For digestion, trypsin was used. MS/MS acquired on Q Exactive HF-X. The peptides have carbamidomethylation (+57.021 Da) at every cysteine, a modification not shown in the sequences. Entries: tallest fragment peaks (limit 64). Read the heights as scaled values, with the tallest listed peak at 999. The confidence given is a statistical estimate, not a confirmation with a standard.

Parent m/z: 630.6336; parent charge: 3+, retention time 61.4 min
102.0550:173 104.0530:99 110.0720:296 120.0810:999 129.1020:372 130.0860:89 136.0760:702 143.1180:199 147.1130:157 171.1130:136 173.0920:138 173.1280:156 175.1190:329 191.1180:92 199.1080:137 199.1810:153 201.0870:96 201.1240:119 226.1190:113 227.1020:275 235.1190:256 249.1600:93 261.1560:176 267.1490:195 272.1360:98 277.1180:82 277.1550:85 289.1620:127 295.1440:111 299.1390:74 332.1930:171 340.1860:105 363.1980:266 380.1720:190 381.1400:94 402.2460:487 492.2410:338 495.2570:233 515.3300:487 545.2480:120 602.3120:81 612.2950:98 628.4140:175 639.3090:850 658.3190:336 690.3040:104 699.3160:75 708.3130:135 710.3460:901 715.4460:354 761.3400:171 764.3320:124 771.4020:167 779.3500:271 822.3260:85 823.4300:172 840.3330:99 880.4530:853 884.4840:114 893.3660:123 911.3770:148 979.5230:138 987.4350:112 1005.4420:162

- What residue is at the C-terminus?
  Arginine (R)

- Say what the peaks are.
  {"y1": 175.12, "y3": 363.20, "y4": 492.24, "y5": 639.31, "y6": 710.35, "y7": 823.43, "y8": 880.45, "y9": 979.52, "b2": 295.14, "b7": 840.33, "b8": 911.38, "b7-H2O": 822.33, "b8-H2O": 893.37, "a2": 267.15, "imm. E": 102.06, "imm. F": 120.08}

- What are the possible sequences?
  - FFEEGTEAVGLAFESTR (firm, 99%)
Another precursor seems to contribute: HPYFYAPELLYYANK [z=3] - y1 147.11, b2 235.12, y2 261.16, y3 332.19, y4 495.26, b4 545.25, y5 658.32, b5 708.31, y6 771.40, b6 779.35, y7 884.48, b8 1005.44